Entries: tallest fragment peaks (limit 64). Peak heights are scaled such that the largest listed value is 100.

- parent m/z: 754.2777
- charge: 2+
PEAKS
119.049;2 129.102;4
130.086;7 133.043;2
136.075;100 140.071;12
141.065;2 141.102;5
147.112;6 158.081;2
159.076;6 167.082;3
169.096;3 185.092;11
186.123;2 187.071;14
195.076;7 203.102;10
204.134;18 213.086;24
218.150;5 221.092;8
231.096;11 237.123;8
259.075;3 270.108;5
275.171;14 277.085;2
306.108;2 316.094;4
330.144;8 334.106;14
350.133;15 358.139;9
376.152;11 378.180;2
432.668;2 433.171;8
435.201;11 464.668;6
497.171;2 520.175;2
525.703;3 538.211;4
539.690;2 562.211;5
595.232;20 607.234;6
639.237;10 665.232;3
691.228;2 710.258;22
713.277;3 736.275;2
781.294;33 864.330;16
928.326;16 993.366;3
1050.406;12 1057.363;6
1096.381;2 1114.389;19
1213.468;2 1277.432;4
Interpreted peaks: imm Y at 136.075; y6 at 781.294; b2-H2O at 213.086; y5 at 710.258; y9 at 1114.389; y7 at 928.326; y7-CH4SO at 864.330; YGE internal at 350.133; GE internal at 187.071; GEM(+15.99) internal at 334.106; b3-H2O at 376.152; b2 at 231.096; y10++ at 639.237; a2 at 203.102; b4-H2O at 433.171; YG internal at 221.092; y1-NH3 at 130.086; y7++ at 464.668; y10-CH4SO++ at 607.234; y1 at 147.112; y8 at 1057.363; GE-CO internal at 159.076; y2 at 218.150; b5-H2O at 562.211; GEM(+15.99)-H2O internal at 316.094; y1-H2O at 129.102; y4 at 538.211; EM(+15.99)-H2O internal at 259.075; EM(+15.99) internal at 277.085; YGEM(+15.99) internal at 497.171; y3 at 378.180; imm C(cam) at 133.043; y9-H2O at 1096.381; y7-CH4SO++ at 432.668
Best candidate: ETYGEM(+15.99)AD(+57.02)C(+57.02)C(+57.02)AK
Certainty: medium
Other possibilities: ETYGEM(+15.99)ADC(+57.02)C(+57.02)AK(+57.02) (very low)
The doubt is over which residue is modified.
Neutral mass: 1506.541 Da

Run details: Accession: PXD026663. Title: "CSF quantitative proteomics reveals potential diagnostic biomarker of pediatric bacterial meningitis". Source organism: Homo sapiens. Digestion: trypsin. Acquired on Q Exactive. Where isotope peaks gave a fragment's charge, it was converted to its singly charged m/z.